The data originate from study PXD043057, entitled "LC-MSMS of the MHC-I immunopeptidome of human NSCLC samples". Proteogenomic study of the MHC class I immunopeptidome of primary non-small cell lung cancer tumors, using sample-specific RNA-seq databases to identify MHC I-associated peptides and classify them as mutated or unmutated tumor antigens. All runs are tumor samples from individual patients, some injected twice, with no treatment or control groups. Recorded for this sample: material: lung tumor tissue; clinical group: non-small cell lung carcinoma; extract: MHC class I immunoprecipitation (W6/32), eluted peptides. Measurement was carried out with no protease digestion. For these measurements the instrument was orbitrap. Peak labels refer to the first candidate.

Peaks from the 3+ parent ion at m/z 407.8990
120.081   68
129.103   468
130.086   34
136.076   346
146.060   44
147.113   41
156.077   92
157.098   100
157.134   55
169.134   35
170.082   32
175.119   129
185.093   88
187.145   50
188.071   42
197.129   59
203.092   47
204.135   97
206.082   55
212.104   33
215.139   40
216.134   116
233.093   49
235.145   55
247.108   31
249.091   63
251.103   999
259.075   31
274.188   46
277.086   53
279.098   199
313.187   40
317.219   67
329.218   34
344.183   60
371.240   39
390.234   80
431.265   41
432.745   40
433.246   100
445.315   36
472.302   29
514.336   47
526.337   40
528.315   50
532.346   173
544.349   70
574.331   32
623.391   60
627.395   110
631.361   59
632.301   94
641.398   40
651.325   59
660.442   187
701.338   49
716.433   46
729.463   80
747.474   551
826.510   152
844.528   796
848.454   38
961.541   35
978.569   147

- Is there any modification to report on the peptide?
  No modification to report.

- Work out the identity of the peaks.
  147.113 = y1 +K, 204.135 = y2 +G, 317.219 = y3 +I, 445.315 = y4 +K, 532.346 = y5 +S, 660.442 = y6 +K, 747.474 = y7 +S, 844.528 = y8 +P, 472.302 = y9^2 +V, 279.098 = b2 +DY, 129.103 = y1-18, 130.086 = y1-17, 514.336 = y5-18, 729.463 = y7-18, 826.510 = y8-18, 251.103 = a2, 157.098 = int(PS-28), 169.134 = int(VP-28), 185.093 = int(PS), 197.129 = int(VP), 216.134 = int(SK), 313.187 = int(PSK), 329.218 = int(SKI), 431.265 = int(SKSK), 528.315 = int(PSKSK), 641.398 = int(PSKSKI), 136.076 = imm(Y)

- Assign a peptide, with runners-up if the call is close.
  DYVPSKSKIGK (prob. 0.99)